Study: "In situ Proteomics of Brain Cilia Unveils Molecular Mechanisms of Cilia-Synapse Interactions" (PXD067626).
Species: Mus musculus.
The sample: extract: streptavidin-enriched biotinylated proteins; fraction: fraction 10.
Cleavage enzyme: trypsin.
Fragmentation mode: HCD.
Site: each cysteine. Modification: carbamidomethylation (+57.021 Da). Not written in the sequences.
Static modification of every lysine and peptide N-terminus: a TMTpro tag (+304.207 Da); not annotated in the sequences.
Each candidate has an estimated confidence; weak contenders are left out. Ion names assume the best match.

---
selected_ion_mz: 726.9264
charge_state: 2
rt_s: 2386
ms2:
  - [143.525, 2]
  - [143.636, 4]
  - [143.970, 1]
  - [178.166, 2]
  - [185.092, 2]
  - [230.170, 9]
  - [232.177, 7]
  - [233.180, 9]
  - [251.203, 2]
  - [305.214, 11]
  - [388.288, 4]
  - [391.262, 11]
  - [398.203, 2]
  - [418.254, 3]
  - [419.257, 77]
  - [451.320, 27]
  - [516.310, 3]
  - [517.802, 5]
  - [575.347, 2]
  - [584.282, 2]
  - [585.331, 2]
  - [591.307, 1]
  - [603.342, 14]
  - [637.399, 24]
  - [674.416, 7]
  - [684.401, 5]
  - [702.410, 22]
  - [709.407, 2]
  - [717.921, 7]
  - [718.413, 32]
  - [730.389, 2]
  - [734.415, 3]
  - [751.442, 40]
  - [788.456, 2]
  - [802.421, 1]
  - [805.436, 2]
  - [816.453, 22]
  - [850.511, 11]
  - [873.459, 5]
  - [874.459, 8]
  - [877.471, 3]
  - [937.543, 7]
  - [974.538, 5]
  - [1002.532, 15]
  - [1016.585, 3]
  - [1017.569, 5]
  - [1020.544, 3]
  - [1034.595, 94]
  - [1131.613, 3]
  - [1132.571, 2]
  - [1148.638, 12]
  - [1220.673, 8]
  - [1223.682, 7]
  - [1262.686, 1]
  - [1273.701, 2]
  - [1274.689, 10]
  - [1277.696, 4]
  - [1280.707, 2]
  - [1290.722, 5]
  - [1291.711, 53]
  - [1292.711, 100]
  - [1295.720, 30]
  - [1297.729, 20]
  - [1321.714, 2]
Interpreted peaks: {"y6": 1034.60, "b1": 419.26, "y3": 751.44, "p-17^2": 718.41, "y1": 451.32, "y2": 637.40, "b4": 702.41, "b5": 816.45, "b6": 1002.53, "b3": 603.34, "y4": 850.51, "whole tag": 305.21, "a1": 391.26, "p-18^2": 717.92, "a4": 674.42, "y5": 937.54, "a6": 974.54, "y6^2": 517.80, "b4-18": 684.40, "y6-17": 1017.57, "y6-18": 1016.59, "y3-17": 734.42, "b2": 516.31, "b3-18": 585.33, "int PSVN": 398.20, "a3": 575.35, "int PSVNW": 584.28, "a5": 788.46, "int PS": 185.09}
Best hit: NPSVNWK 99%
Theoretical neutral mass: 1451.8382 Da
Cleavages seen: 6 of 6
Protein: Exportin-2 (Cse1l, Q9ERK4)
Observed mass: 1451.838 Da